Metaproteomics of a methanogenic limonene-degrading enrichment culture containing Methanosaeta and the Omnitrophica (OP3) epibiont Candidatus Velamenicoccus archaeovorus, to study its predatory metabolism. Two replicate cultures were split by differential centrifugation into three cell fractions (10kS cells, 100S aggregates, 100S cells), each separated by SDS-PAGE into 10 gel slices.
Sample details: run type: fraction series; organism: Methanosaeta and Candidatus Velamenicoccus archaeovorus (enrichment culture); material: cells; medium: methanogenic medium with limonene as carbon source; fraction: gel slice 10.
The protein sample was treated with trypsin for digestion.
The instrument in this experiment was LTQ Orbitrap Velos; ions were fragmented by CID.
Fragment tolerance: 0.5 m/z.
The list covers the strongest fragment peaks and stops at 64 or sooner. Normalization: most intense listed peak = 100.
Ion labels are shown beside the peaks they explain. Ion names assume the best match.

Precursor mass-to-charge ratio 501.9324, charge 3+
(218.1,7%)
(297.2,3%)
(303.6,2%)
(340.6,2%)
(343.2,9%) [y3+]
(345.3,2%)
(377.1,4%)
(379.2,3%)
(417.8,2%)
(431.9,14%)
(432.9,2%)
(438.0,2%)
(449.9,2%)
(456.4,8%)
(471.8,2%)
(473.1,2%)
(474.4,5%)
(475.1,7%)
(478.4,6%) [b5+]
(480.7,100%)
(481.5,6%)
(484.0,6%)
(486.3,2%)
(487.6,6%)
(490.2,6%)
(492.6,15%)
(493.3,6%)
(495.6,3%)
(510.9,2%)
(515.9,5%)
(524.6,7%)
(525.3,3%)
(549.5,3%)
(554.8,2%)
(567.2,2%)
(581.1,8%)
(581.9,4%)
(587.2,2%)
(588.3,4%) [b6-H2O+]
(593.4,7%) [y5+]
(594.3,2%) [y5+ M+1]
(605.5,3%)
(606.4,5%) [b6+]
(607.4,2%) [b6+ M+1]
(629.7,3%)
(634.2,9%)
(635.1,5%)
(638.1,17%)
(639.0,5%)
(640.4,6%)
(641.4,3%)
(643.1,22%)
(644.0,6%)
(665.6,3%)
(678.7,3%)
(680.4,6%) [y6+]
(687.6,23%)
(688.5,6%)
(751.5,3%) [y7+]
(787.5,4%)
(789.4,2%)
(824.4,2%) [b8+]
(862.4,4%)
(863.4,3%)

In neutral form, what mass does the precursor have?
From (m/z − 1.00728) × 3 we get 1502.775 Da.

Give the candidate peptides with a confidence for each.
HAGVIQM(ox)ASHLPAR, 99%

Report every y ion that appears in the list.
y3, y5, y6 and y7.